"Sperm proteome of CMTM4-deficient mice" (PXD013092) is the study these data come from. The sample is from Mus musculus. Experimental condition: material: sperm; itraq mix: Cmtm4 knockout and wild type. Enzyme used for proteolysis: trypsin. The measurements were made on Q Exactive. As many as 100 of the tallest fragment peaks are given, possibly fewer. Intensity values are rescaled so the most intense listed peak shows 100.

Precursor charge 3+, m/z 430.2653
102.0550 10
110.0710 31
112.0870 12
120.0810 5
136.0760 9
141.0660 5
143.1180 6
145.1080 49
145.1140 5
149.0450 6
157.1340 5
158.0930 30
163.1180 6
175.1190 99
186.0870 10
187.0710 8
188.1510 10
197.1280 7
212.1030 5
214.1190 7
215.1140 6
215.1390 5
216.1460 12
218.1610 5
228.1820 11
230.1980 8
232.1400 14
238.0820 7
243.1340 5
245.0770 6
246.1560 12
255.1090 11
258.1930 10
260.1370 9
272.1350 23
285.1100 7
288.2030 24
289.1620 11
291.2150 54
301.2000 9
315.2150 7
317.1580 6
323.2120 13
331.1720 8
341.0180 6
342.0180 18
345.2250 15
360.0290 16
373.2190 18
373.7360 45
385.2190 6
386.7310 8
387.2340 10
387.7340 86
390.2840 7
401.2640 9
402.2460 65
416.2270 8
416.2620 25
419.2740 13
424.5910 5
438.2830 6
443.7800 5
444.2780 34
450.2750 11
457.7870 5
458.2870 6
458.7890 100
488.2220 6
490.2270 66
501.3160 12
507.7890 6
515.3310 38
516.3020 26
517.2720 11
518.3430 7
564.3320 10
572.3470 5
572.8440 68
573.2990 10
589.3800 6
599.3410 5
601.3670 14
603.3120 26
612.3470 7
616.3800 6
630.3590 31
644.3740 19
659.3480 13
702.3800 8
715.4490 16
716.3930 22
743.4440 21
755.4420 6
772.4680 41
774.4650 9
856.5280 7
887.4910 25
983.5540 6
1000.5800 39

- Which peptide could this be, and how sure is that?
  (itraq4)-IDK(itraq4)ELINR
Assignment confidence: secure
Alternative assignments: none

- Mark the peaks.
  y(6)(2+): 458.79
y(1): 175.12
b(4)(2+): 387.73
y(3): 402.25
intact tag: 145.11
y(4): 515.33
b(5)(2+): 444.28
int DK(itraq4)EL: 630.36
y(1)-NH3: 158.09
y(7)(2+): 516.30
y(2)-NH3: 272.14
y(5): 644.37
b(2): 373.22
a(2): 345.23
b(3)(2+): 323.21
immonium R-NH3: 112.09
int DK(itraq4)E: 517.27
y(2): 289.16
y(6)-NH3(2+): 450.28
immonium E: 102.06
b(1): 258.19
b(4): 774.47
a(1): 230.20
y(3)-NH3: 385.22
y(7)-NH3(2+): 507.79
precursor-NH3(3+): 424.59

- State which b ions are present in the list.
  b1, b2, b3, b4 and b5.

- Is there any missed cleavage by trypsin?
  Missed cleavage count: 1; located after K3.